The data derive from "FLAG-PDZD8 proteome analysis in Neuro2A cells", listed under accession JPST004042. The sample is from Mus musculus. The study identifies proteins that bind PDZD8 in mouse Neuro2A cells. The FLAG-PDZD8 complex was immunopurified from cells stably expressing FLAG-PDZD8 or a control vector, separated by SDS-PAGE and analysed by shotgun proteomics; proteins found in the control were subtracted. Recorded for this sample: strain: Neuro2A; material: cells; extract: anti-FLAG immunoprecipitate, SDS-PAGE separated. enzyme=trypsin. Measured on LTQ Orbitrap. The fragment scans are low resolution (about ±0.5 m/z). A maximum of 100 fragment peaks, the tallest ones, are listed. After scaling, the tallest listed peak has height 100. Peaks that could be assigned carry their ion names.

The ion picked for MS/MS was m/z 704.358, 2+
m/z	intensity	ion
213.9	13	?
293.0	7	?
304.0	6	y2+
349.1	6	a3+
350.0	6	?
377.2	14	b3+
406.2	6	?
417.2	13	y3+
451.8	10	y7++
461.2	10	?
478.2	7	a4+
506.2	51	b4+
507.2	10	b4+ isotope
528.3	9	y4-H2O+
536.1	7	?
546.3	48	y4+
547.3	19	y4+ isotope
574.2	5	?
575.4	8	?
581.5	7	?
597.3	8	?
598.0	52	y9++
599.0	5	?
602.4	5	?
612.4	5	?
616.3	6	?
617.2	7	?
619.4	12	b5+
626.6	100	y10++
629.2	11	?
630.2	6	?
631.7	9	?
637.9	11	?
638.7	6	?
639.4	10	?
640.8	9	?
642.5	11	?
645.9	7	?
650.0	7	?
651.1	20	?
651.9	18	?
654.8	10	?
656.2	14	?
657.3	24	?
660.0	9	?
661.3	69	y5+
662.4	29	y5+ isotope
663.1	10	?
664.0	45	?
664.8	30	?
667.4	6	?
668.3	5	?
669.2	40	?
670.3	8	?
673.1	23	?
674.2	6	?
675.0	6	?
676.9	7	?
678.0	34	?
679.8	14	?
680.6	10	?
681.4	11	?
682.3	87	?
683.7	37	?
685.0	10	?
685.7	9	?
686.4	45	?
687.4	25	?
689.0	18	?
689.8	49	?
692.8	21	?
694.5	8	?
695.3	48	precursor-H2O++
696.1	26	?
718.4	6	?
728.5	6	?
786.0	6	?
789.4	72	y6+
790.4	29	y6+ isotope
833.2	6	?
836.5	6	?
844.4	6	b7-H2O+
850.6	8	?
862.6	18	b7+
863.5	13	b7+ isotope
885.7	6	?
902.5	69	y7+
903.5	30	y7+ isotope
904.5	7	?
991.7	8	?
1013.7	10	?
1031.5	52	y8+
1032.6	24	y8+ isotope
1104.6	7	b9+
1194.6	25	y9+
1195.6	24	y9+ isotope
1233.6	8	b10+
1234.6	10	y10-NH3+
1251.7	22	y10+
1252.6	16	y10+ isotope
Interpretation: (+57.02)-VGYELKDEIER (prob. 0.85); another sequence or form (prob. 0.15)
Calculated mass: 1406.7042 Da | Intensity explained: 50% | Bonds covered: 10 of 10 | Source protein: U4/U6 small nuclear ribonucleoprotein Prp31 (Prpf31, Q8CCF0) | Location: 316-326 | Organism: Mus musculus | Order not shown by the fragments: none